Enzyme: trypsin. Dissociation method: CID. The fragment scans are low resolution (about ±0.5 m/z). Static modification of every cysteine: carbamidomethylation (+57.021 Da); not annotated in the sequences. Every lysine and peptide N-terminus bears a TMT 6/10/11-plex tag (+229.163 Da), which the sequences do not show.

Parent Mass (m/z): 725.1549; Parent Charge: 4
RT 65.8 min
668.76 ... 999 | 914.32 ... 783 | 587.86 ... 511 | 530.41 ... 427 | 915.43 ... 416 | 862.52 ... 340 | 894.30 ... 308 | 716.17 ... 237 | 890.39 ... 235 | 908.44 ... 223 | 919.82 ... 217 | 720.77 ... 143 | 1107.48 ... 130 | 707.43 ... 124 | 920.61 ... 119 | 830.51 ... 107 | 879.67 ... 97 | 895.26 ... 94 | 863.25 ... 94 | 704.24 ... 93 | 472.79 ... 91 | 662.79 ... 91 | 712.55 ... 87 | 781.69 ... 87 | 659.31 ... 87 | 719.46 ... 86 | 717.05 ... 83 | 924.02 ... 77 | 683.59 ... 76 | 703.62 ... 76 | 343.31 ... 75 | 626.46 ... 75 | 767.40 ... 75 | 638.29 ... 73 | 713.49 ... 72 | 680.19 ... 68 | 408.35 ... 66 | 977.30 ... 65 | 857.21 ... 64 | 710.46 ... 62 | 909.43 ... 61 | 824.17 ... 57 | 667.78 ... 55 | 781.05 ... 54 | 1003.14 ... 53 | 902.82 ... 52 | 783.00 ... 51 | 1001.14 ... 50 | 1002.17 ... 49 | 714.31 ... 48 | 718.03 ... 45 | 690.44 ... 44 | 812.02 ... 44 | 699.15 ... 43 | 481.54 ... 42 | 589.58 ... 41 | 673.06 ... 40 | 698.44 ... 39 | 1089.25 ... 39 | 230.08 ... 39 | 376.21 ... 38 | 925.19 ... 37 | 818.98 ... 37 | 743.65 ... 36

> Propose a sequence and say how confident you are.
  VKEEDDSANSLKPGALFFSR (99%)

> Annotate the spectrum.
668.76 (b12+++) | 587.86 (b6++) | 530.41 (b5++) | 862.52 (y14++) | 894.30 (y8) | 919.82 (y15++) | 720.77 (prec-H2O++++) | 830.51 (b17+++) | 879.67 (b18+++) | 895.26 (y8 M+1) | 472.79 (b4++) | 781.69 (b16+++) | 626.46 (y9++) | 767.40 (b10++) | 408.35 (b3++) | 824.17 (b11++) | 818.98 (y13++)

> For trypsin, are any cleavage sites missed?
1 in total, after K2.

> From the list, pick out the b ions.
b3, b4, b5, b6, b10, b11, b12, b16, b17 and b18.